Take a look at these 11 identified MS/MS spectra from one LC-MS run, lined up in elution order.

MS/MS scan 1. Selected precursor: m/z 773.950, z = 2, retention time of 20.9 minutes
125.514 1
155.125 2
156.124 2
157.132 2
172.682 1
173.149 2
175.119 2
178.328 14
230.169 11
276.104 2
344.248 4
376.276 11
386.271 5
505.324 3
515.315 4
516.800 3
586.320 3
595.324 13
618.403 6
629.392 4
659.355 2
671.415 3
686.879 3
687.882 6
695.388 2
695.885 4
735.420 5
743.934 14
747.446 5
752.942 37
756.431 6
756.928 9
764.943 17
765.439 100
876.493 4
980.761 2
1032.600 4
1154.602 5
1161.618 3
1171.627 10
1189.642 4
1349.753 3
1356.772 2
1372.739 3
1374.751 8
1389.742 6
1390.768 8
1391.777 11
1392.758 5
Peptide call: (tmt)-REREEIEK(tmt) (firm, 99%)
Taxon: Homo sapiens
Marked peaks:
mz,ion
230.169,whole tag
376.276,y_1
386.271,b_1
505.324,y_2
515.315,b_2
516.800,y_6(2+)
586.320,b_7(2+)
618.403,y_3
671.415,b_3
747.446,y_4
764.943,parent-18(2+)
765.439,parent-17(2+)
876.493,y_5
1032.600,y_6
1154.602,b_7-17
1161.618,y_7
1171.627,b_7

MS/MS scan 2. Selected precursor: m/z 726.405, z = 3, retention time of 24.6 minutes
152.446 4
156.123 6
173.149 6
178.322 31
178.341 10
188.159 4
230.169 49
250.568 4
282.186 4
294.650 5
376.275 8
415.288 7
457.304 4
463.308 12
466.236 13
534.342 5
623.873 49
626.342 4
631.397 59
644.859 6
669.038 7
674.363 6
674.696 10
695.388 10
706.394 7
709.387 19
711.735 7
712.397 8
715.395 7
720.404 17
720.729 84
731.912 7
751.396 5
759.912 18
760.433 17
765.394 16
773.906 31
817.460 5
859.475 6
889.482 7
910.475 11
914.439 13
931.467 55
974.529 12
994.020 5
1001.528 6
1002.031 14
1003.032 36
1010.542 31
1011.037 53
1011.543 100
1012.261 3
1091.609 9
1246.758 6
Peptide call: (tmt)-AREETDK(tmt)EEPASK(tmt) (firm, 99%)
Taxon: Homo sapiens
Marked peaks:
mz,ion
230.169,whole tag
376.275,y_1
457.304,b_2
463.308,y_2
466.236,b_6(2+)
534.342,y_3
623.873,y_7(2+)
626.342,y_12(3+)
631.397,y_4
644.859,b_7(2+)
709.387,b_8(2+)
715.395,b_4
720.404,parent-18(3+)
720.729,parent-17(3+)
731.912,y_9(2+)
760.433,y_5
765.394,b_9-17(2+)
773.906,b_9(2+)
889.482,y_6
914.439,b_6-17
931.467,b_6

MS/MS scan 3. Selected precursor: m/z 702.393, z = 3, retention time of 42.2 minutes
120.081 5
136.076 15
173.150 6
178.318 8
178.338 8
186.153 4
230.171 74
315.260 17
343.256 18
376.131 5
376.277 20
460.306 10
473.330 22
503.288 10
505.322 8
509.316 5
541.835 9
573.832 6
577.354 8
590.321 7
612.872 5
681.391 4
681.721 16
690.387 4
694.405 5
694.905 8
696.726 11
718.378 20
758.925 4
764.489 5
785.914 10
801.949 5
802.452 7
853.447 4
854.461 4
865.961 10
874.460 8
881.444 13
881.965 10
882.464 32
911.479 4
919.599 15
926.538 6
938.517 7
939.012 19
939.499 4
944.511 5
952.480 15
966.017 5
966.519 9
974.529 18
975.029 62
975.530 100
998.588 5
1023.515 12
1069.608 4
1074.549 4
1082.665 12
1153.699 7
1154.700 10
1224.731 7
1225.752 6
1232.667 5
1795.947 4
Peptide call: (tmt)-IC(cam)SQYAAYGK(tmt)EK(tmt) (firm, 99%)
Taxon: Bos taurus
Marked peaks:
mz,ion
136.076,immonium Y
230.171,whole tag
315.260,a_1
343.256,b_1
376.131,int. C(cam)SQ
376.277,y_1
460.306,y_4(2+)
503.288,b_2
505.322,y_2
541.835,y_5(2+)
577.354,y_6(2+)
590.321,b_3
612.872,y_7(2+)
690.387,a_4
694.405,y_8(2+)
694.905,y_8(2+) 13C
696.726,parent-17(3+)
718.378,b_4
801.949,y_10(2+)
802.452,y_10(2+) 13C
853.447,a_5
881.444,b_5
881.965,y_11(2+)
919.599,y_4
952.480,b_6
1023.515,b_7
1082.665,y_5
1153.699,y_6
1154.700,y_6 13C
1224.731,y_7

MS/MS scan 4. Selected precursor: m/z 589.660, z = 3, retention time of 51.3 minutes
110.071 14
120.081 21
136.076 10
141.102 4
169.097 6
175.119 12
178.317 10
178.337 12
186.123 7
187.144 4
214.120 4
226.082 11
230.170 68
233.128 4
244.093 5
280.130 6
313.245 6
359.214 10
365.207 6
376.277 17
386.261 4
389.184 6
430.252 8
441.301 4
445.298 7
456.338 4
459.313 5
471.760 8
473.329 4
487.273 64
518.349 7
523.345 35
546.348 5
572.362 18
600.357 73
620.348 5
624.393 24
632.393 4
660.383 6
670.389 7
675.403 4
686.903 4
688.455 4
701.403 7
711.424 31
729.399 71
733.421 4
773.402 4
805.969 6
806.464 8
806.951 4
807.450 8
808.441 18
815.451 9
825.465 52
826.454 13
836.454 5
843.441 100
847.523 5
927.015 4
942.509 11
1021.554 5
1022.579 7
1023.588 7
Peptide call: (tmt)-EAGIENVNSTK(tmt)F (firm, 99%)
Taxon: Homo sapiens
Marked peaks:
mz,ion
120.081,immonium F
186.123,int. NV-28
214.120,int. NV
226.082,int. EN-18
230.170,whole tag
244.093,int. EN
359.214,b_1
430.252,b_2
441.301,int. TK(tmt)-18
459.313,int. TK(tmt)
487.273,b_3
523.345,y_2
546.348,int. STK(tmt)
572.362,a_4
600.357,b_4
624.393,y_3
701.403,a_5
711.424,y_4
729.399,b_5
807.450,y_5-18
808.441,y_5-17
815.451,a_6
825.465,y_5
843.441,b_6
942.509,b_7
1021.554,y_7-17

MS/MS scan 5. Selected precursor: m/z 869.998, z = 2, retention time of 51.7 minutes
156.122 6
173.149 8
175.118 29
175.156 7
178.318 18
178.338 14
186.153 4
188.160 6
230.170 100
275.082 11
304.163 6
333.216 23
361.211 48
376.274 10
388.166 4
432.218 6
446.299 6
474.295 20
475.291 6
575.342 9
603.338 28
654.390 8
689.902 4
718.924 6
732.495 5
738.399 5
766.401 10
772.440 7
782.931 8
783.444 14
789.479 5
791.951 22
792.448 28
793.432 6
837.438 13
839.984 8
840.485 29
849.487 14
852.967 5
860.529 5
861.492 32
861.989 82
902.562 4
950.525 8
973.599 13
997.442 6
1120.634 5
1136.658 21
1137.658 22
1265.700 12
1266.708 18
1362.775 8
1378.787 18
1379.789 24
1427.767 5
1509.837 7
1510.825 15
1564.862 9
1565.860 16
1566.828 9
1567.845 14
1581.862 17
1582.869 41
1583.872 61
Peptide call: (tmt)-MLEYALK(tmt)QER (firm, 99%)
Marked peaks:
mz,ion
175.118,y_1
230.170,whole tag
304.163,y_2
333.216,a_1
361.211,b_1
432.218,y_3
446.299,a_2
474.295,b_2
575.342,a_3
603.338,b_3
654.390,b_7(2+)
689.902,y_9(2+)
766.401,b_4
772.440,y_4-17
782.931,b_9(2+)
789.479,y_4
837.438,b_5
861.492,parent-17(2+)
902.562,y_5
950.525,b_6
973.599,y_6
1136.658,y_7
1137.658,y_7 13C
1265.700,y_8
1266.708,y_8 13C
1378.787,y_9
1379.789,y_9 13C
1564.862,b_9
1565.860,b_9 13C

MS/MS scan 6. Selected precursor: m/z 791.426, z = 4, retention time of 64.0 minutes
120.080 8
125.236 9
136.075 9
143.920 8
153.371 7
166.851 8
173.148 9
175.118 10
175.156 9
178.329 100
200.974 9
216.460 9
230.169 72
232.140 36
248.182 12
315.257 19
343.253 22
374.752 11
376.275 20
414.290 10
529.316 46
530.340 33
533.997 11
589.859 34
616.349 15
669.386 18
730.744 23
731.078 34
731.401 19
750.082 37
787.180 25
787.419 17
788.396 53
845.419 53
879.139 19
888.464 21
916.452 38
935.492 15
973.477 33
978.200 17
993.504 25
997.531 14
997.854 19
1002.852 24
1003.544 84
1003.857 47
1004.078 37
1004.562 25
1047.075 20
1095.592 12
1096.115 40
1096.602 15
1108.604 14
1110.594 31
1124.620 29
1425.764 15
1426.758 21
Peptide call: (tmt)-LADSGDGAGPSPEEK(tmt)DFLK(tmt)TVEGR (firm, 99%)
Taxon: Homo sapiens
Marked peaks:
mz,ion
120.080,immonium F
175.118,y_1
230.169,whole tag
232.140,y_2
315.257,a_1
343.253,b_1
414.290,b_2
529.316,b_3
589.859,y_8(2+)
616.349,b_4
669.386,y_13(3+)
730.744,y_15(3+)
731.078,y_15(3+) 13C
787.180,parent-17(4+)
788.396,b_6
845.419,b_7
888.464,a_8
916.452,b_8
935.492,b_15(2+)
973.477,b_9
1047.075,y_14(2+)

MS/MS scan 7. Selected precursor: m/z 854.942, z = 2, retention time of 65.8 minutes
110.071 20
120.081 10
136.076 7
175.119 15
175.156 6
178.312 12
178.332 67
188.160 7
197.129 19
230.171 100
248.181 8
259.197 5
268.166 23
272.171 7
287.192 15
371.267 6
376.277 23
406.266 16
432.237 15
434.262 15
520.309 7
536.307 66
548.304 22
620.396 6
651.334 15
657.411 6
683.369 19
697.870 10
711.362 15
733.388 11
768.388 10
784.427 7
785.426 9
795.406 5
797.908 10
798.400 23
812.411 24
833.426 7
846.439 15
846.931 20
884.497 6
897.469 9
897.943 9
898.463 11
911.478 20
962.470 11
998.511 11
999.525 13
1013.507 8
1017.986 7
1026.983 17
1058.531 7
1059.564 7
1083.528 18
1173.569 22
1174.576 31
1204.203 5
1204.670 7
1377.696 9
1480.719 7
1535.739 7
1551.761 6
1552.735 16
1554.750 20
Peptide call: (tmt)-GFNYTVFDC(cam)K(tmt) (firm, 99%)
Taxon: Homo sapiens
Marked peaks:
mz,ion
120.081,immonium F
136.076,immonium Y
230.171,whole tag
259.197,a_1
287.192,b_1
376.277,y_1
406.266,a_2
434.262,b_2
520.309,a_3
536.307,y_2
548.304,b_3
651.334,y_3
683.369,a_4
711.362,b_4
798.400,y_4
812.411,b_5
846.439,parent-17(2+)
897.469,y_5
911.478,b_6
998.511,y_6
1058.531,b_7
1173.569,b_8
1174.576,b_8 13C

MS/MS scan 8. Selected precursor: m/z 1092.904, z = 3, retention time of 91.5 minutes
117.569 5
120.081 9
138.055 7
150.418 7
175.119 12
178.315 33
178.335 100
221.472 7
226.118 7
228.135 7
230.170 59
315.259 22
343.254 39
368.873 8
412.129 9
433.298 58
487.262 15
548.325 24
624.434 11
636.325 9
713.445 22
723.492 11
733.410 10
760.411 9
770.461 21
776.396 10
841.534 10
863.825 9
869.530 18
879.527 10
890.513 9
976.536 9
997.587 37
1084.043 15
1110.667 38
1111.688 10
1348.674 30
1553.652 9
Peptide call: (tmt)-VVLGDGVQLPPGDYSTTPGGTLFSTTPGGTR (good, 90%)
Taxon: Homo sapiens
Marked peaks:
mz,ion
120.081,immonium F
175.119,y_1
230.170,whole tag
487.262,y_5
713.445,b_5
770.461,b_6
776.396,y_8
841.534,a_7
869.530,b_7
997.587,b_8
1110.667,b_9
1348.674,y_14

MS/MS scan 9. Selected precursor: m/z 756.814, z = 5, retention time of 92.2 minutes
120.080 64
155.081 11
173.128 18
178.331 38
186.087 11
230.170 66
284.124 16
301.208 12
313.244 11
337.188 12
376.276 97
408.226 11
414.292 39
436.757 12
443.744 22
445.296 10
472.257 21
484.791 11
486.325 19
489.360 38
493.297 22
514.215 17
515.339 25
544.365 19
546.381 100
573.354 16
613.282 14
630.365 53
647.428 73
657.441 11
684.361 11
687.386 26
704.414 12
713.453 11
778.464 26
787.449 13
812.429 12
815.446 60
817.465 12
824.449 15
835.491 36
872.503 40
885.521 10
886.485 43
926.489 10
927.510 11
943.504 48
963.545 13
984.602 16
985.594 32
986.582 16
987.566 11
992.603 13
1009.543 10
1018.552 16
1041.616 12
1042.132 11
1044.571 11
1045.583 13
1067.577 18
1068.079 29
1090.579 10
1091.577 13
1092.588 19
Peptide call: (tmt)-AITDGQAGFGNDTLSK(tmt)VPGISSIEQGMTGLK(tmt) (firm, 99%)
Taxon: Homo sapiens
Marked peaks:
mz,ion
120.080,immonium F
155.081,int. PG
186.087,int. GQ
230.170,whole tag
301.208,b_1
376.276,y_1
414.292,b_2
445.296,int. SK(tmt)
489.360,y_2
515.339,b_3
544.365,int. SK(tmt)V
546.381,y_3
630.365,b_4
647.428,y_4
687.386,b_5
778.464,y_5
787.449,a_6
815.446,b_6
835.491,y_6
886.485,b_7
943.504,b_8
963.545,y_7
1067.577,b_17(2+)
1068.079,b_17(2+) 13C
1090.579,b_9
1091.577,b_9 13C
1092.588,y_8

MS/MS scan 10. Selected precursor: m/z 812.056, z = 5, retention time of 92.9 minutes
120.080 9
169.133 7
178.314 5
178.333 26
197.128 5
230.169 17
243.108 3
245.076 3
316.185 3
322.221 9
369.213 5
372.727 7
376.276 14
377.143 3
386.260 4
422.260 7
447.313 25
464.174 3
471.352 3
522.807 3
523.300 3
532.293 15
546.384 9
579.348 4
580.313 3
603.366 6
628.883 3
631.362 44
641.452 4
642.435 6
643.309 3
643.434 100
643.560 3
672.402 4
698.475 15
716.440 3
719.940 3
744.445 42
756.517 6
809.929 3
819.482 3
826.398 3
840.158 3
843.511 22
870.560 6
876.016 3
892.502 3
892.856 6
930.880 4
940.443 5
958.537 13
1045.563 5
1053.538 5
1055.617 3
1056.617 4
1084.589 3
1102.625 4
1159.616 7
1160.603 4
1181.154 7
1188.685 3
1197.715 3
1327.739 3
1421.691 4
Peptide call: (tmt)-STNVIVDSGGFDELGGLLK(tmt)PTVASQNQNLPVAK(tmt) (firm, 99%)
Taxon: Homo sapiens
Marked peaks:
mz,ion
120.080,immonium F
169.133,int. PV-28
197.128,int. PV
230.169,whole tag
243.108,int. QN
245.076,int. DE
322.221,y_4(2+)
369.213,int. PTVA
376.276,y_1
377.143,int. GGFD
447.313,y_2
471.352,int. LK(tmt)
532.293,b_3
546.384,y_3
603.366,a_4
631.362,b_4
641.452,int. GLLK(tmt)
643.434,y_4
744.445,b_5
756.517,y_5
843.511,b_6
870.560,y_6
958.537,b_7
1045.563,b_8
1084.589,b_9-18
1159.616,b_10
1181.154,b_19(2+)
1327.739,y_10

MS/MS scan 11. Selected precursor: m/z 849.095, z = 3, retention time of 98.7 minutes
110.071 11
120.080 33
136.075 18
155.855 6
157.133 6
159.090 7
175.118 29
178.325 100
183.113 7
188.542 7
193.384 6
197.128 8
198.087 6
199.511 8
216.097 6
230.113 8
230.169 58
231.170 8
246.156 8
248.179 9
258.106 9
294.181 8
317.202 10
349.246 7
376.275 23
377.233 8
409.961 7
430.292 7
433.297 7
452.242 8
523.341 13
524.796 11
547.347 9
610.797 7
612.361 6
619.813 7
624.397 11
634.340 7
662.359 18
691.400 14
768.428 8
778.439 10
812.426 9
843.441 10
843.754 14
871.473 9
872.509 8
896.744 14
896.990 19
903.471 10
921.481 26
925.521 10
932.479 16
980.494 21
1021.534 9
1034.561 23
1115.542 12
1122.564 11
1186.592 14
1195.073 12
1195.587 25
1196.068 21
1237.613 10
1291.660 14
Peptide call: (tmt)-SIFNSAMQEMEVYVENIRR (good, 90%)
Taxon: Homo sapiens
Marked peaks:
mz,ion
120.080,immonium F
136.075,immonium Y
175.118,y_1
230.169,whole tag
231.170,whole tag 13C
317.202,b_1
430.292,b_2
524.796,y_8(2+)
691.400,b_4
778.439,b_5
932.479,y_7-17
980.494,b_7
1237.613,b_9
1291.660,y_10-17

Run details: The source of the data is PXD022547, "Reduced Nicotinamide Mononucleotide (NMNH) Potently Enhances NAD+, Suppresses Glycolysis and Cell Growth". Sample from Homo sapiens. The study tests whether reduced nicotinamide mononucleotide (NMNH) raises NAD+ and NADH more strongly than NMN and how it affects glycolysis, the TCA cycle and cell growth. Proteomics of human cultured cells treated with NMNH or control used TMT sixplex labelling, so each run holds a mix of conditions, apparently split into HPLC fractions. Experimental condition: material: cultured cells. The digest was prepared with trypsin. The peptide ions were fragmented by HCD; the mass spectrometer was Orbitrap Fusion Lumos.